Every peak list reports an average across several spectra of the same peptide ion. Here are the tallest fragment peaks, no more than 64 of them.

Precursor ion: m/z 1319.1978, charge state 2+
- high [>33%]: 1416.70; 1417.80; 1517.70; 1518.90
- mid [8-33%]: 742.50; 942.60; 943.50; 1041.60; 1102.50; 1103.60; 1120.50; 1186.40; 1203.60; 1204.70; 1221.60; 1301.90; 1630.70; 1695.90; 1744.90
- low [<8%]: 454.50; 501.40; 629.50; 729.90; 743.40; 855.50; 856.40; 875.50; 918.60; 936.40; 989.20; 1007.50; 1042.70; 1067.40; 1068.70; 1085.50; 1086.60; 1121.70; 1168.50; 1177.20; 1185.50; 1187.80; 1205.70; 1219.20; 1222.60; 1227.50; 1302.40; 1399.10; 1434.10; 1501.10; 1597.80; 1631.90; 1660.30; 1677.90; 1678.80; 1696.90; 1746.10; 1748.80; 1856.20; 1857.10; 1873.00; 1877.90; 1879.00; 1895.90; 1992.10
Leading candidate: LATYTSQQNITPDYVSLLQNLVR (99%)
PTMs: none
Share of listed intensity explained: 75%
From protein: Probable clathrin heavy chain (chc1, Q10161)
Protein positions: 499-521
Fragment annotation: 501.40 [y4] | 629.50 [y5] | 742.50 [y6] | 743.40 [y6 iso1] | 855.50 [y7] | 856.40 [y7 iso1] | 875.50 [b8-18] | 942.60 [y8] | 943.50 [y8 iso1] | 1007.50 [b9] | 1041.60 [y9] | 1042.70 [y9 iso1] | 1102.50 [b10-18] | 1120.50 [b10] | 1121.70 [b10 iso1] | 1187.80 [y10-17] | 1203.60 [b11-18] | 1204.70 [y10] | 1205.70 [y10 iso1] | 1221.60 [b11] | 1222.60 [b11 iso1] | 1416.70 [y12] | 1417.80 [y12 iso1] | 1517.70 [y13] | 1630.70 [y14] | 1677.90 [b15-18] | 1695.90 [b15] | 1696.90 [b15 iso1] | 1744.90 [y15] | 1746.10 [y15 iso1] | 1873.00 [y16] | 1877.90 [b17-18] | 1895.90 [b17] | 1992.10 [b18-17]

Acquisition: The sample is from Schizosaccharomyces pombe. The data were collected using CID fragmentation. Fragment tolerance: 0.5 m/z.